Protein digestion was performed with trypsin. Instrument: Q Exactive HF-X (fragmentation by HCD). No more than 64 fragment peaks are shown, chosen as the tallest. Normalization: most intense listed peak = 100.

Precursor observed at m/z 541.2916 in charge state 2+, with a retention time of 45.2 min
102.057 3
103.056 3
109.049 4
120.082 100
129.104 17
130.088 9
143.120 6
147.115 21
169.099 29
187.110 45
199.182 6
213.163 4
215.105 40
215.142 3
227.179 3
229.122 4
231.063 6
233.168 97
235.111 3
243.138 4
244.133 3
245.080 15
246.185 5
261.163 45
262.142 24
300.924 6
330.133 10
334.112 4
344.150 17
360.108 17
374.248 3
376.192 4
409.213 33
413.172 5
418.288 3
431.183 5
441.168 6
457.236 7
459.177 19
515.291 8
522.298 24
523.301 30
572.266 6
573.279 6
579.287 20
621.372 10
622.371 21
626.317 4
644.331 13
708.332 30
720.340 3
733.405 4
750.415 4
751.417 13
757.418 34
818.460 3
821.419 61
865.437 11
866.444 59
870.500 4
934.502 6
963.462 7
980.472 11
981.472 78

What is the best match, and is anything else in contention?
FLLEGM(ox)EVK 0.99

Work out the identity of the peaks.
immonium F 120.082; a(2) 233.168; y(7) 821.419; b(2) 261.163; y(7)-CH4SO 757.418; y(6) 708.332; y(1) 147.115; y(5) 579.287; y(1)-H2O 129.104; y(6)-CH4SO 644.331; y(1)-NH3 130.088; y(5)-CH4SO 515.291; y(8) 934.502; y(2) 246.185; y(8)-CH4SO 870.500; EGM(ox) internal 334.112; immonium E 102.057; b(3) 374.248
Further peaks fit a co-eluting peptide: VDDEVLFDK, charge 2, m/z 540.27; its peaks: b(2) 215.105; y(2) 262.142; b(3) 330.133; y(3) 409.213; b(4) 459.177; y(4) 522.298; y(5) 621.372; y(6) 750.415; y(7) 865.437; y(8) 980.472